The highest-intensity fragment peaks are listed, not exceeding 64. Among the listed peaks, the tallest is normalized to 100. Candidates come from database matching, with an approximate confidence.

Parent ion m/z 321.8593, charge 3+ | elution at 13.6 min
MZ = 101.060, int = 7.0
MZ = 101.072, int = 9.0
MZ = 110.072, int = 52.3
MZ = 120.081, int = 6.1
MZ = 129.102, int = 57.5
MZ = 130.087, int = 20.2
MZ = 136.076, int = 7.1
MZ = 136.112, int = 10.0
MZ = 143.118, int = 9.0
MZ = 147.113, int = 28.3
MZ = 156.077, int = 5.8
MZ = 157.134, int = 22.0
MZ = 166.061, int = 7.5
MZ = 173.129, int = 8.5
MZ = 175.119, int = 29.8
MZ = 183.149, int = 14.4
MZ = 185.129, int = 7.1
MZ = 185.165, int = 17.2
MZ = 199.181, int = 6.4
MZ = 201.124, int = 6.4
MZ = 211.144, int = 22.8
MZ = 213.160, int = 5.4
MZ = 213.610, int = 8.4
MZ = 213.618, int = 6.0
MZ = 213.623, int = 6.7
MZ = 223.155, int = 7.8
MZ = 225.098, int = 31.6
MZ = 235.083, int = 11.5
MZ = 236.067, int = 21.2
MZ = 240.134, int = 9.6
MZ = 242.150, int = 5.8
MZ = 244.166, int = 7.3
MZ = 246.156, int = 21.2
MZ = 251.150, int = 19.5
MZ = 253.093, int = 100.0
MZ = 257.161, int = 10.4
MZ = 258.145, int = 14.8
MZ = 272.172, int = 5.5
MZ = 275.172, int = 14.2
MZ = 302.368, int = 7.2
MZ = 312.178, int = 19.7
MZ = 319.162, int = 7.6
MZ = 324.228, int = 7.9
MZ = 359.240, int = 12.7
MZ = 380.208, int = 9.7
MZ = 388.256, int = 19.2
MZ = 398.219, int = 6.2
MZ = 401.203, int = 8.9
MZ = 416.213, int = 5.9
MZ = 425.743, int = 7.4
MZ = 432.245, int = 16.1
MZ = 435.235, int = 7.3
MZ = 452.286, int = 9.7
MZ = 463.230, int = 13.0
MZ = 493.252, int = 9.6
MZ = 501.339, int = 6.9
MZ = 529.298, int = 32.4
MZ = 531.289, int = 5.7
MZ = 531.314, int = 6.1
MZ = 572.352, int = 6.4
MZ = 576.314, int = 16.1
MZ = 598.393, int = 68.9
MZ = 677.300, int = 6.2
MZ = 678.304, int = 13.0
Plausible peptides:
1. IDHPLIQK - firm
PTMs: none | Matched intensity: 37% | Backbone bonds with an ion: 6 of 7 | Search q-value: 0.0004 | Source protein: Lpg1106 family Dot/Icm T4SS effector (JBJ86_13770, A0AAN5T2B1) | Protein's organism: Legionella pneumophila | Precursor neutral mass: 962.556 Da | Order not shown by the fragments: D2-H3
Assigned peaks: [(598.393, "y5"), (129.102, "y1-H2O"), (110.072, "Imm-H"), (147.113, "y1"), (130.087, "y1-NH3"), (388.256, "y3"), (576.314, "b5"), (258.145, "y2-NH3"), (275.172, "y2"), (463.230, "b4"), (257.161, "y2-H2O"), (452.286, "int(PLIQ)"), (101.072, "Imm-Q"), (324.228, "int(PLI)"), (425.743, "y7 2+"), (435.235, "a4"), (501.339, "y4"), (201.124, "a2")]

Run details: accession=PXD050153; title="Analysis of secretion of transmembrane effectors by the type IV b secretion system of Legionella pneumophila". Sampled organism(s): Legionella pneumophila. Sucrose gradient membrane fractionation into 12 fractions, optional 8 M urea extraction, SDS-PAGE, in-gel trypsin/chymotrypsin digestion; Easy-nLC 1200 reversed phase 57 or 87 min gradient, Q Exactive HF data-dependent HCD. Protease used: trypsin. The method of fragmentation was HCD.